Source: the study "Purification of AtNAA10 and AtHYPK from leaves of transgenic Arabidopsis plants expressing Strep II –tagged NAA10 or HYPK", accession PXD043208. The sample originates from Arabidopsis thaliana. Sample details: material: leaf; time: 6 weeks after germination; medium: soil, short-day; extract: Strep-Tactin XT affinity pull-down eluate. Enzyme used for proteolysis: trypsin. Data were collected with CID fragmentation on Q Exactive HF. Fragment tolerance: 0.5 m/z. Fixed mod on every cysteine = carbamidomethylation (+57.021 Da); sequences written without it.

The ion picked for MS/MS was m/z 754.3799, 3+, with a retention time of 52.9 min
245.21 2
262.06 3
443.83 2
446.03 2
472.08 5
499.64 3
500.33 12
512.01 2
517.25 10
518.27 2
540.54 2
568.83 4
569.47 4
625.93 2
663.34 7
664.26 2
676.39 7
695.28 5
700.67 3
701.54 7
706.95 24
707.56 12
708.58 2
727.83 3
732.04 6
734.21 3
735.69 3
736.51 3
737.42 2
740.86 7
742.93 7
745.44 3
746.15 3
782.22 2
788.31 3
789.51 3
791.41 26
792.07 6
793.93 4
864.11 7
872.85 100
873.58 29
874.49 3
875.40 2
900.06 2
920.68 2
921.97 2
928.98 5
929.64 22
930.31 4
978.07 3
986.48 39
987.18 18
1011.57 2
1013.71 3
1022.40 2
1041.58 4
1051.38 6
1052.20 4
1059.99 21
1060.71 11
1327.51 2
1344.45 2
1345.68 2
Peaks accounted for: 789.51 y7; 569.47 y10²⁺; 625.93 y11²⁺; 740.86 y13²⁺; 791.41 y14²⁺; 872.85 y15²⁺; 929.64 y16²⁺; 986.48 y17²⁺; 1059.99 y18²⁺; 706.95 y18³⁺; 517.25 b5; 1011.57 b9; 1022.40 b18²⁺; 500.33 b5-NH3; 663.34 b6-NH3; 262.06 a3; 518.27 b5 isotope; 664.26 b6-NH3 isotope
Possible peptides:
1) AAFNLYTETLGYKIN[Deamidated]DVEAK 40%